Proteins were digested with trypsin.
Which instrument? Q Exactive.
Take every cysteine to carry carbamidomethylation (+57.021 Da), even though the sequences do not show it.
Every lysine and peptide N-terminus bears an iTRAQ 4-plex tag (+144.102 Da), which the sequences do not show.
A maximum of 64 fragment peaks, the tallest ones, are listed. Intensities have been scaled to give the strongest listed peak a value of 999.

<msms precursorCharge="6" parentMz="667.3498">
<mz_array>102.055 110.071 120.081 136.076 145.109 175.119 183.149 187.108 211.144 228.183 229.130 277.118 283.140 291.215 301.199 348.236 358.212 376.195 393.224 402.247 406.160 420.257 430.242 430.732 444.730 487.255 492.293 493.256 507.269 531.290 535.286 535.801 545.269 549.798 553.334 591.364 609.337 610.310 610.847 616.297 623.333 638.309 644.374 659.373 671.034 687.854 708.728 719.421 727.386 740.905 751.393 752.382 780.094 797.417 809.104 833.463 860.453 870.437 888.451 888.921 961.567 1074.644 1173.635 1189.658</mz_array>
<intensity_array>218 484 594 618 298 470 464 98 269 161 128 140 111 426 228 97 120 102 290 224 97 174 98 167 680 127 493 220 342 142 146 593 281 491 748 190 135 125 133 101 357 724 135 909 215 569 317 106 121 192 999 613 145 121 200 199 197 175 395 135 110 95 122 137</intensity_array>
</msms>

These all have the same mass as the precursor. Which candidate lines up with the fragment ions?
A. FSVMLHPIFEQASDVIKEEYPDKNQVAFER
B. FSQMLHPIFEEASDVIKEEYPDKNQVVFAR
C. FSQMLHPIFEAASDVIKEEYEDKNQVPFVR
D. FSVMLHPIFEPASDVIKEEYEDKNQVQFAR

B = FSQMLHPIFEEASDVIKEEYPDKNQVVFAR. Series b and y, matched ions: 2 for A, 26 for B, 11 for C and 3 for D.

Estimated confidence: almost certain
Fragment annotation: {"imm E": 102.06, "imm H": 110.07, "imm F": 120.08, "imm Y": 136.08, "tag ion": 145.11, "y1": 175.12, "internal-PI-CO": 183.15, "internal-PI": 211.14, "y2-NH3": 229.13, "internal-FE": 277.12, "internal-PIF": 358.21, "y3-NH3": 376.20, "y3": 393.22, "internal-KE": 402.25, "internal-FEE": 406.16, "b6^2": 444.73, "internal-PIFE": 487.26, "y4": 492.29, "b7^2": 493.26, "b3": 507.27, "internal-KEE": 531.29, "b8^2": 549.80, "y8^2": 553.33, "y5": 591.36, "a4": 610.31, "y9^2": 610.85, "internal-PIFEE": 616.30, "b9^2": 623.33, "b4": 638.31, "internal-IKEE": 644.37, "y10^2": 659.37, "y14^3": 671.03, "b10^2": 687.85, "y15^3": 708.73, "y6": 719.42, "internal-PDKNQ": 727.39, "y11^2": 740.91, "b5": 751.39, "b11^2": 752.38, "y17^3": 780.09, "b18^3": 797.42, "y18^3": 809.10, "y7": 833.46, "a6": 860.45, "b6-H2O": 870.44, "b6": 888.45, "b14^2": 888.92}